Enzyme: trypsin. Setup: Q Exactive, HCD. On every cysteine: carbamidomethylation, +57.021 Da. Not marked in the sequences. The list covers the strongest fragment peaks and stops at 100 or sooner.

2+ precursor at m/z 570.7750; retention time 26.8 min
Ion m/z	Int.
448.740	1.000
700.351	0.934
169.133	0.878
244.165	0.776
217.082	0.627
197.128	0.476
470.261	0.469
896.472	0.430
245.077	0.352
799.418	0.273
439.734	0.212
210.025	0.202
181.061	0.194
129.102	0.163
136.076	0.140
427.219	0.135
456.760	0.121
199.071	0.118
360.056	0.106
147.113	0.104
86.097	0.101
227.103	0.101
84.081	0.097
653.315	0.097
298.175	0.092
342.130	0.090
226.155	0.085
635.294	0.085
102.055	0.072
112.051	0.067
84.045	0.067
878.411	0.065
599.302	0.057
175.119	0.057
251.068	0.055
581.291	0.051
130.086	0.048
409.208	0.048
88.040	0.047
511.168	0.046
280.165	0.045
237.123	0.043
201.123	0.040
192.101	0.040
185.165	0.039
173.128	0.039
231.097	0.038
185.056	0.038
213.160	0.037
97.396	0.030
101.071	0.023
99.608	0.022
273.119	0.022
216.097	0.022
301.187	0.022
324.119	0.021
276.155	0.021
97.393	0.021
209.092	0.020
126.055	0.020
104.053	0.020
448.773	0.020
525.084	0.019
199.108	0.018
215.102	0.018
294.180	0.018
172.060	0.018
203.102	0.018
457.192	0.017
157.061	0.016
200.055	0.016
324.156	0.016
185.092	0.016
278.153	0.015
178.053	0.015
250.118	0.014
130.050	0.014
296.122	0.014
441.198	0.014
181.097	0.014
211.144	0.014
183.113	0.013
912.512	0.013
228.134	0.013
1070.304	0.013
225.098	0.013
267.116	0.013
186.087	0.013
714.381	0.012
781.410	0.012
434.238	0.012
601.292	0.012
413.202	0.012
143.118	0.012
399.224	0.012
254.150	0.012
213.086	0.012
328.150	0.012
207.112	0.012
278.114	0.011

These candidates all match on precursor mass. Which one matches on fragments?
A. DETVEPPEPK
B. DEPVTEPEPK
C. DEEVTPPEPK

B
How many b and y ions does each candidate match? 6 for A, 11 for B and 6 for C.

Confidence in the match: 99%
Assignments: [(448.740, "y8(2+)"), (700.351, "y6"), (169.133, "internal PV-CO"), (244.165, "y2"), (217.082, "a2"), (197.128, "internal PV"), (470.261, "y4"), (896.472, "y8"), (245.077, "b2"), (799.418, "y7"), (439.734, "y8-H2O(2+)"), (129.102, "y1-H2O"), (427.219, "internal EPVT"), (147.113, "y1"), (227.103, "internal EP"), (84.081, "imm K-NH3"), (653.315, "internal PVTEPE"), (298.175, "internal PVT"), (342.130, "b3"), (226.155, "y2-H2O"), (102.055, "imm E"), (84.045, "imm E-H2O"), (599.302, "y5"), (581.291, "y5-H2O"), (130.086, "y1-NH3"), (88.040, "a1"), (280.165, "internal PVT-H2O"), (201.123, "internal VT"), (173.128, "internal VT-CO"), (231.097, "internal TE"), (324.119, "b3-H2O"), (209.092, "internal EP-H2O"), (199.108, "internal EP-CO"), (203.102, "internal TE-CO"), (457.192, "internal TEPE"), (324.156, "internal PEP"), (441.198, "b4"), (183.113, "internal VT-H2O"), (781.410, "y7-H2O"), (413.202, "a4"), (213.086, "internal TE-H2O"), (328.150, "internal TEP")]